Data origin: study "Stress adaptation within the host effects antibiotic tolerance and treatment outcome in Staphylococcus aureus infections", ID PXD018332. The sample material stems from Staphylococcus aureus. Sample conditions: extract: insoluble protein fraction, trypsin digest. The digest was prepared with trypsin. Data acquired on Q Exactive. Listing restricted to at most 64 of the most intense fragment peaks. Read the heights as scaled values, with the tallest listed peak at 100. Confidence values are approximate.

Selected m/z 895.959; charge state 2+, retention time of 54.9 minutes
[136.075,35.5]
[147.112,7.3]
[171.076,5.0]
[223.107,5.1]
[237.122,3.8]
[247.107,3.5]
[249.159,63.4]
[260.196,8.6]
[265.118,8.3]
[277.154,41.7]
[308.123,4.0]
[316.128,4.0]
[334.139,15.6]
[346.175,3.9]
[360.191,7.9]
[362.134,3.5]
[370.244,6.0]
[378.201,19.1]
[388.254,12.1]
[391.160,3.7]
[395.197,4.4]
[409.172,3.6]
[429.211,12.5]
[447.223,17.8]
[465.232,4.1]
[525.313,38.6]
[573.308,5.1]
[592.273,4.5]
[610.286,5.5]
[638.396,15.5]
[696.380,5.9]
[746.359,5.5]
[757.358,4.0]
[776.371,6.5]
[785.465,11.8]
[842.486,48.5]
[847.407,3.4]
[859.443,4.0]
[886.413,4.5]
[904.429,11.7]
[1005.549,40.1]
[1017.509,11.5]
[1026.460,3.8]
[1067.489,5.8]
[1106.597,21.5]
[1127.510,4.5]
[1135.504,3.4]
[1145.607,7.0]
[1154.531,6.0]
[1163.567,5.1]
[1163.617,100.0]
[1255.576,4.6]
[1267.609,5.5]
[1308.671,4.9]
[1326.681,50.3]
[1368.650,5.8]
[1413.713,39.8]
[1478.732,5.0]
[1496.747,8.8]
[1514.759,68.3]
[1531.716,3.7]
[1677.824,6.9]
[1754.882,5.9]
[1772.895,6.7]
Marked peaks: y1 (147.112), y2 (260.196), y3 (388.254), y4 (525.313), y5 (638.396), y6 (785.465), y7 (842.486), y8 (1005.549), y9 (1106.597), y10 (1163.617), y11 (1326.681), y12 (1413.713), y13 (1514.759), y14 (1677.824), b2 (277.154), b3 (378.201), b4 (465.232), b13 (1531.716), y3-18 (370.244), y10-18 (1145.607), y10-18^2+ (573.308), y11-18 (1308.671), y13-18 (1496.747), b3-18 (360.191), b4-18 (447.223), b5-18 (610.286), b10-18 (1135.504), b13-18^2+ (757.358), a2 (249.159), int. YT-28 (237.122), int. YT-18 (247.107), int. YT (265.118), int. SYG (308.123), int. TSYG (409.172), immonium Y (136.075)
Putative IDs: {"LYTSYGTYGFLHQIK": "firm, 99%"}
Theoretical neutral mass: 1789.9039 Da | Bonds covered: 14 of 14 | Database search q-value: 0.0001 | Protein: Signal transduction protein TRAP (traP, Q7A2Q4) | Position in protein: 4-18 | Precursor neutral mass: 1789.903 Da | Stretches of unproven order: none